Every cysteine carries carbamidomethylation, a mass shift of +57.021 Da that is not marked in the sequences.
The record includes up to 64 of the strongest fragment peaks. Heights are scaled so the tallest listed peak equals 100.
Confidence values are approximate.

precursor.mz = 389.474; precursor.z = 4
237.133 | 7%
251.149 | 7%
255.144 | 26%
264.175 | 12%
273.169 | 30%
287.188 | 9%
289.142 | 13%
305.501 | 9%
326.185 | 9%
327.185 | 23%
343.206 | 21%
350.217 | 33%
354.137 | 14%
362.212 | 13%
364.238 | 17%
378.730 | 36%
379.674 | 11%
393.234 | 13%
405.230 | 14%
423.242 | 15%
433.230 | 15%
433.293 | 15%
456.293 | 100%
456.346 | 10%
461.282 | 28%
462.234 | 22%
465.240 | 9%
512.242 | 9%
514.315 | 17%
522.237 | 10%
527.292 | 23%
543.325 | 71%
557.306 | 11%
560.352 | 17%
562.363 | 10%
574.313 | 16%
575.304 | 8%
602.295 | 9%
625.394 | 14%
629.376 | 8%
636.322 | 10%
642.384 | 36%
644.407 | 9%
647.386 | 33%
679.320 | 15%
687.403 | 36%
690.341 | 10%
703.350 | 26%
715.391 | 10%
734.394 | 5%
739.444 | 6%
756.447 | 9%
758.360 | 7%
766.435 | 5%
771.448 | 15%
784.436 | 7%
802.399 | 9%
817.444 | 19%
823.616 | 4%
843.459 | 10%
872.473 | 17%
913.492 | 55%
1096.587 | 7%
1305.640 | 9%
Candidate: PILHVSHEVSIAPR [99%]
Molecular formula: C70H115N21O19 | Theoretical neutral mass: 1553.8678 Da | Explained intensity: 45% | Bond coverage: 8 of 13 | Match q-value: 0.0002 | Source protein: Integrin alpha-7 (ITGA7, Q13683) | Protein positions: 517-530 | Organism: Homo sapiens | Observed mass: 1553.867 Da | Order taken from the database: P1-H4, A12-R14
Fragment assignments: 343.206 (y3), 456.293 (y4), 543.325 (y5), 642.384 (y6), 771.448 (y7), 461.282 (b4), 560.352 (b5), 647.386 (b6), 784.436 (b7), 913.492 (b8), 255.144 (y2-NH3), 326.185 (y3-NH3), 629.376 (b6-H2O), 766.435 (b7-H2O), 433.293 (a4), 756.447 (a7), 350.217 (internal-LHV), 354.137 (internal-SHE)

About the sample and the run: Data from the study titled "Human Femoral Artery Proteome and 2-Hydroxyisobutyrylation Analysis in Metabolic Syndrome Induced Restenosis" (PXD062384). The sample was obtained from Homo sapiens. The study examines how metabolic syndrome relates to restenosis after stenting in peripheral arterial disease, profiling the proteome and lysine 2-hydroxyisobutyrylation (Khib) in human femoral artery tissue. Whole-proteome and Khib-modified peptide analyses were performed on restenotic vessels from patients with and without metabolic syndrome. The enzyme used for digestion was trypsin. The spectra were recorded on timsTOF Pro. Multiply charged fragments may be listed at their singly charged m/z, since the data were charge-deconvoluted.